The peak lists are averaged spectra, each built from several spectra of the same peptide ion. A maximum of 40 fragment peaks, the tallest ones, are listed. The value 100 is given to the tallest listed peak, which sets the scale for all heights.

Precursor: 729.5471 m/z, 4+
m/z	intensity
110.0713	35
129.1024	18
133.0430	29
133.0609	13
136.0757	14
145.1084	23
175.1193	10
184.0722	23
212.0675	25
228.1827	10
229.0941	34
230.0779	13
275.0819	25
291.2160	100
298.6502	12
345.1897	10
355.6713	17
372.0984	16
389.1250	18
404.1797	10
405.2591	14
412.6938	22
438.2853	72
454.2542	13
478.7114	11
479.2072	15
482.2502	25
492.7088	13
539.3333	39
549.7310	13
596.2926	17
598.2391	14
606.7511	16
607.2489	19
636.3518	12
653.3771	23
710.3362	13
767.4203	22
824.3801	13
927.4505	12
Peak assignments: 110.0713 -> imm(H), 133.0430 -> imm(C(cam)), 145.1084 -> whole tag, 229.0941 -> int(NN), 275.0819 -> int(NC(cam)), 291.2160 -> y1, 298.6502 -> b4 2+, 345.1897 -> b2, 355.6713 -> b5 2+, 389.1250 -> int(NNC(cam)), 404.1797 -> b6-NH3 2+, 412.6938 -> b6 2+, 438.2853 -> y2, 454.2542 -> a3, 482.2502 -> b3, 492.7088 -> b7 2+, 539.3333 -> y3, 549.7310 -> b8 2+, 596.2926 -> b4, 598.2391 -> b9-NH3 2+, 606.7511 -> b9 2+, 607.2489 -> b9 2+ iso1, 636.3518 -> y4-NH3, 653.3771 -> y4, 710.3362 -> b5, 767.4203 -> y5, 824.3801 -> b6, 927.4505 -> y6
Peptide matches: {"(itraq4)-EAHNNNC(cam)NNC(cam)NNC(cam)NNC(cam)NNTFK(itraq4)": "very strong, 99%"}
PTMs: an iTRAQ 4-plex tag on the N-terminus, carbamidomethylation on C7, carbamidomethylation on C10, carbamidomethylation on C13, carbamidomethylation on C16 and an iTRAQ 4-plex tag on K21
Calculated monoisotopic mass: 2914.1592 Da
Matched intensity: 79%
Cleavages seen: 14 of 20
Order not fixed by the main ion series: E1-A2, C10-N15

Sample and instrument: In terms of species, the sample is from Plasmodium falciparum. Which fragmentation method? HCD.